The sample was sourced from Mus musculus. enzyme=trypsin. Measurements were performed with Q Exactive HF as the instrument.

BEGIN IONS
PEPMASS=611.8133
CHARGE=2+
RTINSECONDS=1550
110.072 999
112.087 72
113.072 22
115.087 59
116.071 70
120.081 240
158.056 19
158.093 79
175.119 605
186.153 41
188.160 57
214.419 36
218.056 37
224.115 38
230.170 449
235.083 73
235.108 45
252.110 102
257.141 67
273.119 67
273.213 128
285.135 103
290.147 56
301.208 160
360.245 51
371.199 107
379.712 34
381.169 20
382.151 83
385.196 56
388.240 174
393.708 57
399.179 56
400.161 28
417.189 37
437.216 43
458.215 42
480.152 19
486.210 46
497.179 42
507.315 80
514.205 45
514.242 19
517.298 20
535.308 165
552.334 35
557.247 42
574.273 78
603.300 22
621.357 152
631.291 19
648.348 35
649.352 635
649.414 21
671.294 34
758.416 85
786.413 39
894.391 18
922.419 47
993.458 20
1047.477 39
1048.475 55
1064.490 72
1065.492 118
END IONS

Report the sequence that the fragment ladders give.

The precursor ion at m/z 611.8133 carries charge 2+, so its neutral mass is 1221.612 Da.

y ladder as read from the C-terminus, with water plus a proton (19.018) as the base:
y1 175.119: +156.101 = R
y2 290.147: +115.028 = D
y3 437.216: +147.069 = F
y4 574.273: +137.057 = H
y 922.419: +348.146 = an unassigned stretch
Spacing between the final y ion and MH+: 300.20 = A with the terminal +229.16

b series (read from the N-terminus; start 1.007, a proton):
b1 301.208: +300.201 = A with the terminal +229.16
b2 388.240: +87.032 = S
b3 535.308: +147.068 = F
b4 649.352: +114.044 = N
b5 786.413: +137.061 = H
Going from the last b ion to the whole peptide (MH+ minus water): 418.20 = an unassigned stretch

Result: [TMT6plex]-ASFNHFDR, 1221.609 Da (calculated).

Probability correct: 99%
Ion assignments: 110.072 (immonium H), 649.352 (b4), 175.119 (y1), 230.170 (intact tag), 120.081 (immonium F), 388.240 (b2), 535.308 (b3), 301.208 (b1), 621.357 (a4), 273.213 (a1), 285.135 (internal HF), 252.110 (internal NH), 758.416 (a5), 507.315 (a3), 158.093 (y1-17), 574.273 (y4), 112.087 (immonium R-17), 257.141 (internal HF-28), 273.119 (y2-17), 393.708 (b5^2+), 290.147 (y2), 385.196 (b5-17^2+), 399.179 (internal FNH), 360.245 (a2), 922.419 (y7), 486.210 (internal SFNH), 235.108 (internal SF), 514.205 (internal NHFD), 437.216 (y3), 557.247 (y4-17), 786.413 (b5), 224.115 (internal NH-28), 671.294 (y5-17), 400.161 (internal HFD), 603.300 (p-17^2+), 517.298 (b3-18)